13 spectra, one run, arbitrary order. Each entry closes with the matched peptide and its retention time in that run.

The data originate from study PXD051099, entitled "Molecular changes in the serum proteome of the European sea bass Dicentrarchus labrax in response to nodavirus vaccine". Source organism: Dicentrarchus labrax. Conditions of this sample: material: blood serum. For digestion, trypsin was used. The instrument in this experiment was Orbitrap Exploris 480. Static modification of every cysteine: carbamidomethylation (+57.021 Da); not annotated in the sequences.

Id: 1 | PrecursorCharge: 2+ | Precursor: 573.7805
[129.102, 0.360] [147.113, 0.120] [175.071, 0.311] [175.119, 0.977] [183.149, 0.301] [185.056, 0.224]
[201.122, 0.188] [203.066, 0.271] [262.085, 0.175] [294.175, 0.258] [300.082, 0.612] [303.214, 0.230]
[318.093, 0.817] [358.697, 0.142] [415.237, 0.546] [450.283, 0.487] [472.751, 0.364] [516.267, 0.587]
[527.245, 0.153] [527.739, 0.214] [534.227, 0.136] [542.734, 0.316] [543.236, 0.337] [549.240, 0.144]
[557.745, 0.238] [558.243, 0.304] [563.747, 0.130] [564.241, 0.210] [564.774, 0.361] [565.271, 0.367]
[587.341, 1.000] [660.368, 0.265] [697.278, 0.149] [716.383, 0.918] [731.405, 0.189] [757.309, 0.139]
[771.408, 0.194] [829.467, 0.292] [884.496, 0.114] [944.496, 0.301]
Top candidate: DSDLEHFKR [near certain]
Peak assignments: 175.071 is a2 | 175.119 is y1 | 185.056 is b2-H2O | 203.066 is b2 | 294.175 is y4^2+ | 300.082 is b3-H2O | 303.214 is y2 | 318.093 is b3 | 358.697 is y5^2+ | 415.237 is y6^2+ | 450.283 is y3 | 472.751 is y7^2+ | 516.267 is y8^2+ | 564.774 is prec-H2O^2+ | 565.271 is prec-NH3^2+ | 587.341 is y4 | 697.278 is b6 | 716.383 is y5 | 829.467 is y6 | 944.496 is y7
Retention time: 26.6 min

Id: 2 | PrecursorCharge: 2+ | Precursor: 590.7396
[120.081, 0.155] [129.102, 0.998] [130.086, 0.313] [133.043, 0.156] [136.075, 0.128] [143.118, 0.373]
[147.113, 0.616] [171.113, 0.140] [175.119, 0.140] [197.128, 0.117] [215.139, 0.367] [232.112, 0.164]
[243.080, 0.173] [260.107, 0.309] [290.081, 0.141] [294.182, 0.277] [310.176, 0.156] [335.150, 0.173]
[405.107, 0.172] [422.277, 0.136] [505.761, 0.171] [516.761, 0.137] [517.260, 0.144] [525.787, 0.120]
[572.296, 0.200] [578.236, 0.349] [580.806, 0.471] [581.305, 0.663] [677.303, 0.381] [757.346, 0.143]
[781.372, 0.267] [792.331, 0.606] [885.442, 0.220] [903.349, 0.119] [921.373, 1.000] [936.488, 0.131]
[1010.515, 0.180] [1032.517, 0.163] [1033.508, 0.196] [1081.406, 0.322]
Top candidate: VCEDVNECR [near certain]
Peak assignments: 133.043 is immonium C(cam) | 175.119 is y1 | 232.112 is a2 | 260.107 is b2 | 335.150 is y2 | 405.107 is internal-CED | 578.236 is y4 | 677.303 is y5 | 792.331 is y6 | 921.373 is y7 | 1081.406 is y8
Retention time: 18.0 min

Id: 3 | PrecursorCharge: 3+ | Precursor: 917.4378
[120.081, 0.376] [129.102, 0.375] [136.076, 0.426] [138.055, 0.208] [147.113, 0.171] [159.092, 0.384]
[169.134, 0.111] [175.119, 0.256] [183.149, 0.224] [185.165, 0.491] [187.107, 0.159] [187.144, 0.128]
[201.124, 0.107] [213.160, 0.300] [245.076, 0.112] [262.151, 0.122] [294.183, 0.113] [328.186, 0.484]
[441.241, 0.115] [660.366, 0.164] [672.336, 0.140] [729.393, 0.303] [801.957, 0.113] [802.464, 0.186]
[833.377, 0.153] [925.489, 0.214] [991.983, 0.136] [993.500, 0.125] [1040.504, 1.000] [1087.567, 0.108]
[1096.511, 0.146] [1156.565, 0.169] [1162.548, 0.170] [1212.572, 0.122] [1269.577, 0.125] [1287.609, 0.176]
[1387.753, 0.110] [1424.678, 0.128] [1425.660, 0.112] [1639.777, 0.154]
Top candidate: VLDVDEPPVFSQHMYTFNVVEER [very likely]
Peak assignments: 120.081 is immonium F | 136.076 is immonium Y | 175.119 is y1 | 185.165 is a2 | 213.160 is b2 | 245.076 is internal-DE | 294.183 is internal-PPV | 328.186 is b3 | 991.983 is y16^2+ | 993.500 is y8 | 1040.504 is y17^2+ | 1096.511 is y18-NH3^2+ | 1156.565 is y9 | 1162.548 is y19^2+ | 1269.577 is y21^2+ | 1287.609 is y10 | 1424.678 is y11 | 1639.777 is y13
Retention time: 85.4 min

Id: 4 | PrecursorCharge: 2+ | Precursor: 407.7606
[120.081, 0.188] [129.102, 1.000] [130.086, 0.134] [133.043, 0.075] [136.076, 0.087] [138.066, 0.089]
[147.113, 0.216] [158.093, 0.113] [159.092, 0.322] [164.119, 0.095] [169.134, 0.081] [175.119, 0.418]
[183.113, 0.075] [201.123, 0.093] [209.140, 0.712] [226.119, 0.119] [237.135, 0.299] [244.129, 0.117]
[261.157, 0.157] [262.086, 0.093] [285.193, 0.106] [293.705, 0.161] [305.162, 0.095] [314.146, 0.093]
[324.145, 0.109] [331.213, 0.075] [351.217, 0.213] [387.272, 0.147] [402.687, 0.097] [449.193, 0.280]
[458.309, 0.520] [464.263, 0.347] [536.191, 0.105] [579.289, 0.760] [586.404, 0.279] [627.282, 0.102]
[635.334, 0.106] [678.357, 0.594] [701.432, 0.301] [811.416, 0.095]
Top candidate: LDKAVIR [near certain]
Peak assignments: 158.093 is y1-NH3 | 175.119 is y1 | 201.123 is a2 | 285.193 is y5-NH3^2+ | 293.705 is y5^2+ | 351.217 is y6^2+ | 387.272 is y3 | 458.309 is y4 | 586.404 is y5 | 701.432 is y6
Retention time: 18.9 min

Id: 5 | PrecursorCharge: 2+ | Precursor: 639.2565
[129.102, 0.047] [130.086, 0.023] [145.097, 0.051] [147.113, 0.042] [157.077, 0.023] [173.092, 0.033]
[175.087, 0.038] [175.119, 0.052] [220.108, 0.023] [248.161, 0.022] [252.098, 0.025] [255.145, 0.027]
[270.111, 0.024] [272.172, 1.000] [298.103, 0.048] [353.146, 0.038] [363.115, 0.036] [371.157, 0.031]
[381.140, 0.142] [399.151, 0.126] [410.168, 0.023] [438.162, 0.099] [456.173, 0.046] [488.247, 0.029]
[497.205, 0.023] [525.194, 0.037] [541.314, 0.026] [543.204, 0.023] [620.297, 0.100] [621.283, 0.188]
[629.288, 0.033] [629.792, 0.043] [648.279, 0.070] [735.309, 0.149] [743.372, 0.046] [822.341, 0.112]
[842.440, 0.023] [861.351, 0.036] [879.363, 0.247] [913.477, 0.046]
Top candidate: [-17.0265]-QDATGSSCTDPR [near certain]
Peak assignments: 145.097 is internal-AT-CO | 173.092 is internal-AT | 175.119 is y1 | 255.145 is y2-NH3 | 270.111 is a3 | 272.172 is y2 | 298.103 is b3 | 371.157 is a4 | 381.140 is b4-H2O | 399.151 is b4 | 438.162 is b5-H2O | 456.173 is b5 | 488.247 is y4 | 525.194 is b6-H2O | 543.204 is b6 | 648.279 is y5 | 735.309 is y6 | 822.341 is y7 | 861.351 is y8-H2O | 879.363 is y8
Retention time: 21.1 min

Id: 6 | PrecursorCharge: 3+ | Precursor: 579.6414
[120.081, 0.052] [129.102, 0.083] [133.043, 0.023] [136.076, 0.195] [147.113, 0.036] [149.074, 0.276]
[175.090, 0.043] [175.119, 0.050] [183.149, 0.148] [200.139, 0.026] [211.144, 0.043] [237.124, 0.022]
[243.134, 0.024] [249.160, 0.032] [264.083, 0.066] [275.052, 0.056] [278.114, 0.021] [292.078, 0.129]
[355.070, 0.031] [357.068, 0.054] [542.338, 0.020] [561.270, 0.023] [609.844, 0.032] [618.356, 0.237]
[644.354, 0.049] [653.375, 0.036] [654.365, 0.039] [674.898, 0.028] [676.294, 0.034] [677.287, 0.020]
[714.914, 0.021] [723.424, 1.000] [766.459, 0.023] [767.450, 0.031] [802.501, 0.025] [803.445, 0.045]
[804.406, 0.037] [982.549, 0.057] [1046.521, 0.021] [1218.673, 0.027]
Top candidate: MCPIPRPLQPLAMGR [near certain]
Peak assignments: 133.043 is immonium C(cam) | 175.119 is y1 | 183.149 is internal-PI-CO | 211.144 is internal-PI | 264.083 is a2 | 292.078 is b2 | 609.844 is y11-NH3^2+ | 618.356 is y11^2+ | 644.354 is y6 | 674.898 is y12^2+ | 714.914 is y13-NH3^2+ | 723.424 is y13^2+ | 803.445 is y14^2+ | 982.549 is y9 | 1218.673 is y11-NH3
Retention time: 61.5 min

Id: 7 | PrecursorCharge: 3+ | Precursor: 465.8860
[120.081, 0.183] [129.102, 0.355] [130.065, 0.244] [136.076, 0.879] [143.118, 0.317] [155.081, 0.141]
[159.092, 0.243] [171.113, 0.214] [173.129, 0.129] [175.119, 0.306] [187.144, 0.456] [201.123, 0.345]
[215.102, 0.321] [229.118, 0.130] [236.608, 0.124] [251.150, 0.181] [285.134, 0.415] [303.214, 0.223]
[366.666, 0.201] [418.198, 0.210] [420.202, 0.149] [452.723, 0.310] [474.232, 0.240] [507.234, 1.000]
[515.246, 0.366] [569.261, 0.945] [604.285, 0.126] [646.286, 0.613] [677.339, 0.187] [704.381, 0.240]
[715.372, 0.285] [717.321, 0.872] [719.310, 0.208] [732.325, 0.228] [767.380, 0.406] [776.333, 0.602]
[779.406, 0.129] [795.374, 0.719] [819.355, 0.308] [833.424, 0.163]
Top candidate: RSSSWDGISMNR [near certain]
Peak assignments: 159.092 is immonium W | 175.119 is y1 | 420.202 is y3 | 507.234 is y4 | 604.285 is b5 | 677.339 is y6 | 719.310 is b6 | 776.333 is b7
Retention time: 34.1 min

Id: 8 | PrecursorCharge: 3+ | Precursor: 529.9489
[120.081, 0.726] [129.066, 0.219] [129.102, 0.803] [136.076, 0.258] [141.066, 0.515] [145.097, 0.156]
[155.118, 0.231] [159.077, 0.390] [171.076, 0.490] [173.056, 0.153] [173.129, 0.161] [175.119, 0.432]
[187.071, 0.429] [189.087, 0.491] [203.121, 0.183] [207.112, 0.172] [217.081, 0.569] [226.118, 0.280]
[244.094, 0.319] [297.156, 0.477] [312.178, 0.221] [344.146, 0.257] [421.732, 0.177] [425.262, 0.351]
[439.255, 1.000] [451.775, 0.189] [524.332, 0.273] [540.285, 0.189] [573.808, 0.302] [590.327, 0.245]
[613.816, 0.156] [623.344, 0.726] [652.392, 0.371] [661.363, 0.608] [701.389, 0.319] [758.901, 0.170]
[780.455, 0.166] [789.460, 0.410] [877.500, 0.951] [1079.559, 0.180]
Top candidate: ADGVVEDIKASQLSR [near certain]
Peak assignments: 159.077 is a2 | 175.119 is y1 | 187.071 is b2 | 244.094 is b3 | 344.146 is internal-VED | 451.775 is y8^2+ | 573.808 is y10^2+ | 590.327 is y5 | 623.344 is y11^2+ | 661.363 is y6 | 701.389 is y13^2+ | 758.901 is y14^2+ | 789.460 is y7
Retention time: 41.4 min

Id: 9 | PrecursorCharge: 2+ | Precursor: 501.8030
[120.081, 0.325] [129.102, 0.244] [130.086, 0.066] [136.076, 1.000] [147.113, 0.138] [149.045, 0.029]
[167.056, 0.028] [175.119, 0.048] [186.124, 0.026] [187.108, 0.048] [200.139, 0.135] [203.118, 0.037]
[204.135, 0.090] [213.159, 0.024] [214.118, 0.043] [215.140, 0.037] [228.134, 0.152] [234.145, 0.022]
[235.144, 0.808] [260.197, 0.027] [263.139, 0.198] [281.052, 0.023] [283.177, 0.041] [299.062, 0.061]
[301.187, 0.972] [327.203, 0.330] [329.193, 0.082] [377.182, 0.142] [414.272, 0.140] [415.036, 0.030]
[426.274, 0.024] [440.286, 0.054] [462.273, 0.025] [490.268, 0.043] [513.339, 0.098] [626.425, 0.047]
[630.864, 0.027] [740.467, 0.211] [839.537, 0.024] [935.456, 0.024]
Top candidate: YVNIVIPGK [near certain]
Peak assignments: 129.102 is y1-H2O | 130.086 is y1-NH3 | 136.076 is immonium Y | 147.113 is y1 | 186.124 is y2-H2O | 187.108 is y2-NH3 | 200.139 is internal-NI-CO | 204.135 is y2 | 213.159 is internal-IV | 214.118 is internal-VN | 228.134 is internal-NI | 235.144 is a2 | 263.139 is b2 | 283.177 is y3-H2O | 301.187 is y3 | 327.203 is internal-VNI | 377.182 is b3 | 414.272 is y4 | 426.274 is internal-VNIV | 440.286 is internal-NIVI | 462.273 is a4 | 490.268 is b4 | 513.339 is y5 | 626.425 is y6 | 740.467 is y7 | 839.537 is y8
Retention time: 51.8 min

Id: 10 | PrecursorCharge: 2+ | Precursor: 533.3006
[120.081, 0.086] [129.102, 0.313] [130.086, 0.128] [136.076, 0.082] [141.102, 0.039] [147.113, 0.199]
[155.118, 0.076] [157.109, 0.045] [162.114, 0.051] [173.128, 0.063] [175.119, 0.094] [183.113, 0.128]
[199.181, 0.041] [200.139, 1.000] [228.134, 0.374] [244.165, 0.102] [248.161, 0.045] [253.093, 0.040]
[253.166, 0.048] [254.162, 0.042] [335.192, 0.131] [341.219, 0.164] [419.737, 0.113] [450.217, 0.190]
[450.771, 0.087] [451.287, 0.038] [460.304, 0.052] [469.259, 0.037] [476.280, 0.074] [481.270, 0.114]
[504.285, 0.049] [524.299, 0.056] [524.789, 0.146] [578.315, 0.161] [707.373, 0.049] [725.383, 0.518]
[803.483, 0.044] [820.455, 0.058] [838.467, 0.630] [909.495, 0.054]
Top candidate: NLLFKDSTK [near certain]
Peak assignments: 120.081 is immonium F | 129.102 is y1-H2O | 130.086 is y1-NH3 | 147.113 is y1 | 200.139 is a2 | 228.134 is b2 | 248.161 is y2 | 335.192 is y3 | 341.219 is b3 | 419.737 is y7^2+ | 450.217 is y4 | 476.280 is y8^2+ | 504.285 is internal-LFKD | 524.299 is prec-H2O^2+ | 524.789 is prec-NH3^2+ | 578.315 is y5 | 707.373 is y6-H2O | 725.383 is y6 | 820.455 is y7-H2O | 838.467 is y7
Retention time: 31.2 min

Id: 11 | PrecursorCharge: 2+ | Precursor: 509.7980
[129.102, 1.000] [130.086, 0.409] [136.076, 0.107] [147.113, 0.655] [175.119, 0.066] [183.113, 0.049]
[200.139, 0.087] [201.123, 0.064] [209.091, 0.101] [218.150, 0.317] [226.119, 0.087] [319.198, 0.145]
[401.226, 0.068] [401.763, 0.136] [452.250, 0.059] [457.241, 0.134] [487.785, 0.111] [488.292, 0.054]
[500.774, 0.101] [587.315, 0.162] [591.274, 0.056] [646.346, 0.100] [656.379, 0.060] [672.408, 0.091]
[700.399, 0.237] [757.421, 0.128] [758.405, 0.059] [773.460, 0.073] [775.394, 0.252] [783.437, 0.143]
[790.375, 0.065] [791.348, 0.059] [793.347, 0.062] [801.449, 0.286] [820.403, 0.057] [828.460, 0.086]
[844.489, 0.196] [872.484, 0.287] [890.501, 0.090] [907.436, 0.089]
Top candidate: TDRLTITAK [near certain]
Peak assignments: 129.102 is y1-H2O | 130.086 is y1-NH3 | 147.113 is y1 | 200.139 is y2-H2O | 201.123 is y2-NH3 | 218.150 is y2 | 319.198 is y3 | 401.226 is b7^2+ | 401.763 is y7^2+ | 587.315 is b5 | 672.408 is a6 | 700.399 is b6 | 783.437 is b7-H2O | 801.449 is b7 | 844.489 is a8 | 872.484 is b8
Retention time: 22.9 min

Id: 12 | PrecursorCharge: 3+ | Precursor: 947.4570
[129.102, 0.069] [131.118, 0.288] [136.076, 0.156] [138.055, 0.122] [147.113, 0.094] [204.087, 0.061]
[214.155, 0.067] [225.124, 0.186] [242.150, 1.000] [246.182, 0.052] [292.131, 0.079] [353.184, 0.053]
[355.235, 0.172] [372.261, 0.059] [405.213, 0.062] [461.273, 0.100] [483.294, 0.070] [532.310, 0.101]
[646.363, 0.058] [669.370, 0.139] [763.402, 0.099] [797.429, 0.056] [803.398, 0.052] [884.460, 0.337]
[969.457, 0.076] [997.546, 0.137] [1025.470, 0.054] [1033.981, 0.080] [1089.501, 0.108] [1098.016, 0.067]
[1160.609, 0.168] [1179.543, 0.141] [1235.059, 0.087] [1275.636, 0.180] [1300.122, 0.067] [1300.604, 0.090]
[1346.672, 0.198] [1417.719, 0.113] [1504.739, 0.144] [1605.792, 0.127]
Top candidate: LQLQYQENSMTSAADYISQHASQVK [near certain]
Peak assignments: 129.102 is y1-H2O | 136.076 is immonium Y | 147.113 is y1 | 214.155 is a2 | 225.124 is b2-NH3 | 242.150 is b2 | 246.182 is y2 | 292.131 is internal-QY | 355.235 is b3 | 405.213 is internal-LQY | 461.273 is y4 | 483.294 is b4 | 532.310 is y5 | 646.363 is b5 | 669.370 is y6 | 797.429 is y7 | 803.398 is y15^2+ | 884.460 is y8 | 969.457 is y18^2+ | 997.546 is y9 | 1025.470 is y19-NH3^2+ | 1033.981 is y19^2+ | 1089.501 is y20-NH3^2+ | 1098.016 is y20^2+ | 1160.609 is y10 | 1179.543 is y21^2+ | 1235.059 is y22-NH3^2+ | 1275.636 is y11 | 1300.122 is y23^2+ | 1346.672 is y12 | 1417.719 is y13 | 1504.739 is y14 | 1605.792 is y15
Retention time: 73.9 min

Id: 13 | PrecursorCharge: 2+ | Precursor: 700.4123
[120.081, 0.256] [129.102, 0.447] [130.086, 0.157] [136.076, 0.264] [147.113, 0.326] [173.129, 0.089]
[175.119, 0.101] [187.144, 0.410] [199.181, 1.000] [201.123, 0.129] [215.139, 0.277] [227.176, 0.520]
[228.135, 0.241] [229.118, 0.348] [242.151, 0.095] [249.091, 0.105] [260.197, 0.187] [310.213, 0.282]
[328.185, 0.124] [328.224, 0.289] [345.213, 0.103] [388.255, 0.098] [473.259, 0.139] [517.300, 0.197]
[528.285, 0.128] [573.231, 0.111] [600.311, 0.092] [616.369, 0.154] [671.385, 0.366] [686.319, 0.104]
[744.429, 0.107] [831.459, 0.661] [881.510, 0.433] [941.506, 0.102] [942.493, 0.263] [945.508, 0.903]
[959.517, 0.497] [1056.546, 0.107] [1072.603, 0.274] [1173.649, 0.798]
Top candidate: IITLQSQVEQLK [near certain]
Peak assignments: 129.102 is y1-H2O | 130.086 is y1-NH3 | 147.113 is y1 | 187.144 is internal-IT-CO | 199.181 is a2 | 201.123 is internal-VE-CO | 215.139 is internal-IT | 227.176 is b2 | 228.135 is internal-QV | 229.118 is internal-VE | 242.151 is internal-LQ | 260.197 is y2 | 310.213 is b3-H2O | 328.224 is b3 | 388.255 is y3 | 517.300 is y4 | 616.369 is y5 | 744.429 is y6 | 831.459 is y7 | 941.506 is y8-H2O | 942.493 is y8-NH3 | 959.517 is y8 | 1072.603 is y9 | 1173.649 is y10
Retention time: 59.4 min